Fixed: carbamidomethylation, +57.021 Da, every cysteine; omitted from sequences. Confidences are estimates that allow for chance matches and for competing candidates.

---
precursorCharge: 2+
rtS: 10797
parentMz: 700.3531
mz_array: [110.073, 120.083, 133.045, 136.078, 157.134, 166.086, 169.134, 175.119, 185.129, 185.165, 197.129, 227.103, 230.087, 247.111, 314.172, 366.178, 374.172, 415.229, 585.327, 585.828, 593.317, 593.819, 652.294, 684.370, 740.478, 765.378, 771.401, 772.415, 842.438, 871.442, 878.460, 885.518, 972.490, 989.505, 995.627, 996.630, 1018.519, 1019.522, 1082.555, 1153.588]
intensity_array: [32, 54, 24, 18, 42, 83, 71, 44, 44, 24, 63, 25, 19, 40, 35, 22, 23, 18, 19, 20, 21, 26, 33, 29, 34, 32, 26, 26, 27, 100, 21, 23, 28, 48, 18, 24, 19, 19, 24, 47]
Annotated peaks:
652.294	y6
765.378	y7 +I
878.460	y8 +I
1082.555	y10 +GF
1153.588	y11 +A
247.111	b2 +VM(+15.99)
120.083	Imm-F
Rank 1: VM(+15.99)AGFIIGFDGEK
Conf.: very likely, 90%
Alternative assignments: none
Formula: C64H98N14O19S | Precursor mass error: +4.5 ppm | Backbone bonds with an ion: 5 of 12 | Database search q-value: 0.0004

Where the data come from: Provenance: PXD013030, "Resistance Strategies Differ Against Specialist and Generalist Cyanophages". Conditions of this sample: organism: Synechococcus; treatment: cyanophage infection. Proteins were subjected to digestion with trypsin. Fragmentation: HCD; instrument: Q Exactive.